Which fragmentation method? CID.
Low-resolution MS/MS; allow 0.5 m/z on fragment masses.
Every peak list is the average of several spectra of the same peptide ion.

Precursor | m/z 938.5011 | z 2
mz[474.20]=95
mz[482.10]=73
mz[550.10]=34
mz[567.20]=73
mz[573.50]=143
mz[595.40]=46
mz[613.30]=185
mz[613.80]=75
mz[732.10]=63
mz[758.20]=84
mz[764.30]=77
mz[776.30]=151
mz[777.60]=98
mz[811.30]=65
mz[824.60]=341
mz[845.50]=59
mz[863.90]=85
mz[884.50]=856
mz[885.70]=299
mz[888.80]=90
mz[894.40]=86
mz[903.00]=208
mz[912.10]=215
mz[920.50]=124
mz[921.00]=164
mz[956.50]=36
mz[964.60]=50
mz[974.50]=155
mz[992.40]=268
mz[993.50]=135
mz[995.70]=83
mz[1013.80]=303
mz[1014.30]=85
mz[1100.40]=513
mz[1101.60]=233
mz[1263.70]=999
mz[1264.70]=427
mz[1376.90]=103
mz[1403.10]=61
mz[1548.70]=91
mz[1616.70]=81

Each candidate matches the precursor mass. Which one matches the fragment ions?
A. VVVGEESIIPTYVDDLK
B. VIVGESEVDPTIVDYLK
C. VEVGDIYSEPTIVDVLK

C = VEVGDIYSEPTIVDVLK. Match counts for b and y ions: 4 for A, 2 for B and 16 for C.

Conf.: 99%
Ion assignments: {"474.20": "y4", "482.10": "b5-H2O", "573.50": "y5", "595.40": "b6-H2O", "613.30": "b6", "758.20": "b7-H2O", "776.30": "b7", "824.60": "y15²⁺", "845.50": "b8-H2O", "884.50": "y8", "888.80": "y16²⁺", "964.60": "a9", "974.50": "b9-H2O", "992.40": "b9", "993.50": "b9 isotope", "1013.80": "y9", "1100.40": "y10", "1101.60": "y10 isotope", "1263.70": "y11", "1264.70": "y11 isotope", "1376.90": "y12", "1548.70": "y14", "1616.70": "b15"}